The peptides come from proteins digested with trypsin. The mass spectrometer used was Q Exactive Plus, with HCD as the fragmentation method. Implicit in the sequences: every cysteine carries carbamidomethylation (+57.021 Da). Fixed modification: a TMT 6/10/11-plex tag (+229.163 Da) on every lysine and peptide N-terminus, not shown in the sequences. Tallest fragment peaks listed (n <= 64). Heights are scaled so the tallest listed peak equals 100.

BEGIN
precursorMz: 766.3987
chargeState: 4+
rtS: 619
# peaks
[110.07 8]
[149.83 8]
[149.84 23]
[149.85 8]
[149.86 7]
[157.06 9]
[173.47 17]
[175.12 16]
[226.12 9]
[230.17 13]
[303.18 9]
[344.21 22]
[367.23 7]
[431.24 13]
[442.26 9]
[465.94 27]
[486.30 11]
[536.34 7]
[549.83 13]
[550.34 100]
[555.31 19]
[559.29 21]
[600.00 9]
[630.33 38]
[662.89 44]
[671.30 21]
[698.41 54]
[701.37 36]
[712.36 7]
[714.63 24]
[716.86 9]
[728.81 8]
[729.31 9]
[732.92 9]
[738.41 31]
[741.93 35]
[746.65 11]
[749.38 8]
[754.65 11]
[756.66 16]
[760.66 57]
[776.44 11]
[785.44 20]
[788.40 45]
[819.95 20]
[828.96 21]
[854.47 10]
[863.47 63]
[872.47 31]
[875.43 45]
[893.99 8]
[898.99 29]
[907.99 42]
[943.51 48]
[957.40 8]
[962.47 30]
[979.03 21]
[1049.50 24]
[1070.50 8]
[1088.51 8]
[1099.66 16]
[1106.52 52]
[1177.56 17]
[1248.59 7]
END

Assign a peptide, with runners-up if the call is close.
QKQQQPQASSSSAAAGSSSSAAQQQR (prob. 99%)

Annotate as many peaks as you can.
550.34 b5++; 863.47 b12-H2O++; 698.41 b8++; 1106.52 y11; 943.51 b14++; 788.40 y7; 875.43 y8; 662.89 b7++; 907.99 b13++; 630.33 y5; 701.37 y6; 741.93 b9++; 872.47 b12++; 962.47 y9; 898.99 b13-H2O++; 1049.50 y10; 828.96 b11++; 979.03 b15++; 559.29 y4; 785.44 b10++; 819.95 b11-H2O++; 1177.56 y12; 175.12 y1; 1099.66 b5; 230.17 cleaved tag; 431.24 y3; 776.44 b10-H2O++; 486.30 b4++; 732.92 b9-H2O++; 303.18 y2; 226.12 internal-QP; 1088.51 y11-H2O; 1248.59 y13